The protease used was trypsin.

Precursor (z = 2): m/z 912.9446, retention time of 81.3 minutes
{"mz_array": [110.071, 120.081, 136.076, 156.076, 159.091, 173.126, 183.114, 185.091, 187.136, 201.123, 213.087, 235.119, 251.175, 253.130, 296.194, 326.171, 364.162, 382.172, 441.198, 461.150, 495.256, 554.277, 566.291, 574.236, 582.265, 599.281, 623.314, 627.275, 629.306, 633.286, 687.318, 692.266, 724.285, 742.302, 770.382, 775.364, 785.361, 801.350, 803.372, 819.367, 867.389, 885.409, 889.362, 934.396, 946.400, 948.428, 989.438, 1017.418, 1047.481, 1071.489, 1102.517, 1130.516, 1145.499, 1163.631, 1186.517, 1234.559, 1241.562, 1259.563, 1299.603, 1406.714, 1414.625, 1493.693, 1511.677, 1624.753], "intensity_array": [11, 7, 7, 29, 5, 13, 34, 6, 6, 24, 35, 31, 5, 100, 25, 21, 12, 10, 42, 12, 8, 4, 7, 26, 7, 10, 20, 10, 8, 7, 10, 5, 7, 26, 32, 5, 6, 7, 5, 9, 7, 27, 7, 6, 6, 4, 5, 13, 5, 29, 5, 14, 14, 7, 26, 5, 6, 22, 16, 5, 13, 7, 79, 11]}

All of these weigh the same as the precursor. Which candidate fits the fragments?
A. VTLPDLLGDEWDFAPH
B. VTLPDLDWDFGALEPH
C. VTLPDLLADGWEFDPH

B

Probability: 99%
Interpreted peaks:
  253.130 y2
  1511.677 y13
  441.198 int. PDLD
  213.087 int. PD
  183.114 b2-H2O
  770.382 y7
  235.119 y2-H2O
  1071.489 y9
  156.076 y1
  885.409 y8
  1186.517 y10
  742.302 int. PDLDWD
  296.194 b3-H2O
  201.123 b2
  326.171 int. LPD
  623.314 y6
  1299.603 y11
  1414.625 y12
  173.126 a2
  364.162 y3-H2O
  1624.753 y14
  110.071 H immonium
  382.172 y3
  627.275 int. PDLDW
  495.256 y4
  120.081 F immonium
  566.291 y5
  185.091 int. PD-CO
  159.091 W immonium